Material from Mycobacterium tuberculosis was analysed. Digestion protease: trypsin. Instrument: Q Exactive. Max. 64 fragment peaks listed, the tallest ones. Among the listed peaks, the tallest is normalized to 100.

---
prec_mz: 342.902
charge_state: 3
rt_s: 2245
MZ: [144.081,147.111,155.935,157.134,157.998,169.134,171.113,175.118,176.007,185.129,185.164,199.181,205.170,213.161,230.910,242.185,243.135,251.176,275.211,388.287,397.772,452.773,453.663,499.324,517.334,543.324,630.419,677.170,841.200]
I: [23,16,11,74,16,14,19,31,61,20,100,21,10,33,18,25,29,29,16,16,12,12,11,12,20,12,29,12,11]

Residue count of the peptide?
9 residues in total.

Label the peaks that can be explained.
147.111 is y1, 185.164 is a2, 213.161 is b2, 275.211 is y2, 388.287 is y3, 499.324 is y4-H2O, 517.334 is y4, 630.419 is y5

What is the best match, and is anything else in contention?
LVAIIELKK - secure, 99%

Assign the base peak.
That peak, m/z 185.164, is a2: the first 2 residues (LV), charge 1+, minus CO.

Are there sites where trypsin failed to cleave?
Yes: after K8 (1 in all).